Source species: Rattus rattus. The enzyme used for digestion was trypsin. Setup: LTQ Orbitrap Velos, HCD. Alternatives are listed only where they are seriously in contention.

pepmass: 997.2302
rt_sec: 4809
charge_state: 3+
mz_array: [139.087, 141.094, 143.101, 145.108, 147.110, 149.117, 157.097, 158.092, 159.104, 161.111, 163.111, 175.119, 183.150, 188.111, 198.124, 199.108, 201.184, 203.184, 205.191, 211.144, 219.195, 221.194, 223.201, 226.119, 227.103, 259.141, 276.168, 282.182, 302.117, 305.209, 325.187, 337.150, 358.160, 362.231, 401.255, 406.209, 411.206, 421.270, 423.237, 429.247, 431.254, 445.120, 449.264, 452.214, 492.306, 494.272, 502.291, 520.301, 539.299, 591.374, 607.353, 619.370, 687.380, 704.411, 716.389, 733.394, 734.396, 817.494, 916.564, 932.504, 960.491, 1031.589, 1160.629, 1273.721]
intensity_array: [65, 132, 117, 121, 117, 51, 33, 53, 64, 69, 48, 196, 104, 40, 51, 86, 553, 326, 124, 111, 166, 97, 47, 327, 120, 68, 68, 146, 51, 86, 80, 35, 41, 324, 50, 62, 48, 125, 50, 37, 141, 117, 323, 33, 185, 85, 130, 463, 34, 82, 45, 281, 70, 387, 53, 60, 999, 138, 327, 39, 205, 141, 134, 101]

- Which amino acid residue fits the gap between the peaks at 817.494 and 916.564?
  The match is valine (V): gap 99.070, residue mass 99.068.

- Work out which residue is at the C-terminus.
  Arginine (R)

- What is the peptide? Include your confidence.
  [iTRAQ8plex]-GSAVDPEPQVK[iTRAQ8plex]LEDVLPLAFTR
Chance of being right: 0.99

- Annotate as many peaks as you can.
  158.092 y1-NH3 | 175.119 y1 | 183.150 int. LP-CO | 198.124 int. PQ-CO | 199.108 int. PE-CO | 211.144 int. LP | 226.119 int. PQ | 227.103 int. PE | 259.141 y2-NH3 | 276.168 y2 | 282.182 int. PLA | 305.209 whole tag | 325.187 int. PQV | 358.160 int. LED | 362.231 b1 | 406.209 y3-NH3 | 421.270 a2 | 423.237 y3 | 429.247 int. PLAF | 431.254 b2-H2O | 449.264 b2 | 452.214 int. PEPQ | 492.306 a3 | 494.272 y4 | 502.291 b3-H2O | 520.301 b3 | 591.374 a4 | 607.353 y5 | 619.370 b4 | 687.380 y6-NH3 | 704.411 y6 | 716.389 b5-H2O | 734.396 b5 | 817.494 y7 | 916.564 y8 | 932.504 a7 | 960.491 b7 | 1031.589 y9 | 1160.629 y10 | 1273.721 y11

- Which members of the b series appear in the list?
  b1, b2, b3, b4, b5 and b7.

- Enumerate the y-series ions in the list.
  y1, y2, y3, y4, y5, y6, y7, y8, y9, y10 and y11.

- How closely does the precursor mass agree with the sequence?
  The computed m/z is 997.2321; the error is therefore -1.9 ppm.